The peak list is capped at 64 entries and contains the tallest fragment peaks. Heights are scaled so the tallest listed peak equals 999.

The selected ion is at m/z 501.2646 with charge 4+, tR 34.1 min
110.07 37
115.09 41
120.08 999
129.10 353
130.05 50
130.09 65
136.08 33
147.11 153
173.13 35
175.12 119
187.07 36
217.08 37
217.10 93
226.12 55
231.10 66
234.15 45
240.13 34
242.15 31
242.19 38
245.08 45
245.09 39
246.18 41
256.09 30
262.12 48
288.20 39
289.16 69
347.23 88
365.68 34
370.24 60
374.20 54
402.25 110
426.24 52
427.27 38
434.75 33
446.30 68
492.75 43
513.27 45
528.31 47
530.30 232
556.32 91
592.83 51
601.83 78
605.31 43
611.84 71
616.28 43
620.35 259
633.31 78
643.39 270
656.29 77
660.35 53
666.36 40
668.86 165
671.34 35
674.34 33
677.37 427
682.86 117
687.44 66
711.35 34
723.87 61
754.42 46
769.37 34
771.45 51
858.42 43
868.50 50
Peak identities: 147.11 = y1, 246.18 = y2, 347.23 = y3, 446.30 = y4, 687.44 = y7, 601.83 = y11(2+), 666.36 = y12(2+), 723.87 = y13(2+), 242.19 = b2, 370.24 = b3, 427.27 = b4, 671.34 = b6, 129.10 = y1-18, 130.09 = y1-17, 528.31 = y10-18(2+), 592.83 = y11-18(2+)
Likeliest peptide: KLQGEN[Deamidated]EEEEKGAIVTVK, probability 0.99
Elemental formula: C85H144N22O33
Precursor error: +1.3 ppm
Share of listed intensity explained: 22%
Bond coverage: 11 of 17
Source protein: Glycinin G3 (GY3, P11828)
Residues: 241-258
Protein's organism: Glycine max
Neutral mass: 2001.029 Da

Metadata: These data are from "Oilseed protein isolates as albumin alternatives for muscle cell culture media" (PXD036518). Sample details: organism: Glycine max; material: soybean protein isolate; extract: alkaline extraction, acid precipitation, soluble at pH 7.2, ultrafiltration 3 kDa. Enzyme used for proteolysis: trypsin. The fragmentation method was HCD, and the measurements were made on Orbitrap Exploris 480.